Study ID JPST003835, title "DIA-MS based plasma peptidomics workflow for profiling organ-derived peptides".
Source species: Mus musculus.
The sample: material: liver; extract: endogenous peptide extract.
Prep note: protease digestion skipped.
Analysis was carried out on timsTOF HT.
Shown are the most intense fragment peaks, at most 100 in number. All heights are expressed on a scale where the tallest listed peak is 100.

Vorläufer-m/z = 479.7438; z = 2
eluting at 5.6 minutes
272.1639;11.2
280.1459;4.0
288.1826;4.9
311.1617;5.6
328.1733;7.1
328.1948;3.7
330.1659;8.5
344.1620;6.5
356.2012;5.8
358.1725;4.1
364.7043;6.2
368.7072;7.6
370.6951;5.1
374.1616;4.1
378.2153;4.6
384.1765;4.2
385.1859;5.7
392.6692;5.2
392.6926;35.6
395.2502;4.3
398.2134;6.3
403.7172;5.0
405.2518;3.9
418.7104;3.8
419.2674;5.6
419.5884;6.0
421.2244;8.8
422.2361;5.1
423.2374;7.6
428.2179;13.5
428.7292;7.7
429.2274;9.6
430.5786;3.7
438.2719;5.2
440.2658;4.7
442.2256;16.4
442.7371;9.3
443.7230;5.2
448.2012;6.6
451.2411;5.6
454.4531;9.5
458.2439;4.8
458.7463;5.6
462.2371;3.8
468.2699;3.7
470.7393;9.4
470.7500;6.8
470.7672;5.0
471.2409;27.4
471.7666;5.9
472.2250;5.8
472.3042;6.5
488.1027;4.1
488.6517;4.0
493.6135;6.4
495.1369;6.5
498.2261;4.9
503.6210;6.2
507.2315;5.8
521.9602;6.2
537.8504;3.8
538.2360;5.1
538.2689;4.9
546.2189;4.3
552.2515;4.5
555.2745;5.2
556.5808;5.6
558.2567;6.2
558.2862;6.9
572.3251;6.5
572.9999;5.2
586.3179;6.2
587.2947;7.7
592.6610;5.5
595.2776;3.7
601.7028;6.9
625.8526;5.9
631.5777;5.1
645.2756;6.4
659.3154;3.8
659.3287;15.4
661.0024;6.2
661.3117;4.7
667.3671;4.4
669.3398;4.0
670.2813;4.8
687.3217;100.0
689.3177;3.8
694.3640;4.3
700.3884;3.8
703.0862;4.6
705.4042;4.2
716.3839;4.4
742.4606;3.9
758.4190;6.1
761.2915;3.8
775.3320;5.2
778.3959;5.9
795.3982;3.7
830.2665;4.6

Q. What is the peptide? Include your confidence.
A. YTRHEPVG
Confidence in the match: very high

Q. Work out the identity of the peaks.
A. 687.3217 = b5; 392.6926 = b6 2+; 442.2256 = b7 2+; 659.3287 = a5; 272.1639 = y3; 470.7393 = prec-H2O 2+; 421.2244 = b3; 558.2862 = b4; 344.1620 = b5 2+; 398.2134 = y7 2+; 778.3959 = y7-NH3; 538.2689 = y5; 670.2813 = b5-NH3; 694.3640 = y6; 384.1765 = b6-NH3 2+; 795.3982 = y7

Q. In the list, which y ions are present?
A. y3, y5, y6 and y7.